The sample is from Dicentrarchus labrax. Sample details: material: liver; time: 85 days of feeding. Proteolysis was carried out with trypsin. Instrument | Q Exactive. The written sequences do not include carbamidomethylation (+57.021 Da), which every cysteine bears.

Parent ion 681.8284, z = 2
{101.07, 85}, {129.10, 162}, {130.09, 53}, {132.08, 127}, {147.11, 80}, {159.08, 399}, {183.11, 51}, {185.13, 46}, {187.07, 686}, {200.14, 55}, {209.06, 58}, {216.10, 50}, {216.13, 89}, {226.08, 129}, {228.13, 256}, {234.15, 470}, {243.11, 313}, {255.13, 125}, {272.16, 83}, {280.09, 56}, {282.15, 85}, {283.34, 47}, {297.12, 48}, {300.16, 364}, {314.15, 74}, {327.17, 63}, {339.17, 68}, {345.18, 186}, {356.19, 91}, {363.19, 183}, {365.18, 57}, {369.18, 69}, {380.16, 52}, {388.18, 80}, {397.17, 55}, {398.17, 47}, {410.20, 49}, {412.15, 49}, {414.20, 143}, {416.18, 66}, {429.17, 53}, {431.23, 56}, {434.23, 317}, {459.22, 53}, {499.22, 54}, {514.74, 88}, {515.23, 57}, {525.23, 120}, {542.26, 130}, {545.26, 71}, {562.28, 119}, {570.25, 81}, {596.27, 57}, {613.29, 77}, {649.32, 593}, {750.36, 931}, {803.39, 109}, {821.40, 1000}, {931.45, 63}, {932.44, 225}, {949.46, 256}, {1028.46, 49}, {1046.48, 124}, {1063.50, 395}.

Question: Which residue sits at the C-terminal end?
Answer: Lysine [K].

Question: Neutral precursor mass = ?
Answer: Mass (neutral) 1361.642 Da, computed as (m/z − 1.00728) × 2.

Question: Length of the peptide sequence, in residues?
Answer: 13 residues.

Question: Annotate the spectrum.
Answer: Imm-Q 101.07; y1-H2O 129.10; y1-NH3 130.09; y1 147.11; a2 159.08; AL internal 185.13; b2 187.07; LN-CO internal 200.14; SQ internal 216.10; y2-H2O 216.13; LN internal 228.13; y2 234.15; NQ internal 243.11; a3 272.16; b3-H2O 282.15; b3 300.16; NQA internal 314.15; y3-H2O 345.18; LNQ internal 356.19; y3 363.19; QATS internal 388.18; b4-NH3 397.17; b4 414.20; SQAE internal 416.18; y4 434.23; b5-NH3 525.23; b5 542.26; y5-NH3 545.26; y5 562.28; b6-NH3 596.27; b6 613.29; y6 649.32; y7 750.36; y8-H2O 803.39; y8 821.40; y9-H2O 931.45; y9-NH3 932.44; y9 949.46; y10-NH3 1046.48; y10 1063.50

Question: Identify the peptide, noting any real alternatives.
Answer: DALNQATSQAESK - 99%

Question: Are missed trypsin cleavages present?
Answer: None.

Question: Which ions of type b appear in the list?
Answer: b2, b3, b4, b5 and b6.

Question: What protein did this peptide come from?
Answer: Ribosome binding protein 1a (A0A8C4DB07), residues 521 to 533 (not unique: other genes encoding it, 1).

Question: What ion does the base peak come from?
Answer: The signal at m/z 821.40 is annotated y8: the last 8 residues (ATSQAESK), charge 1+.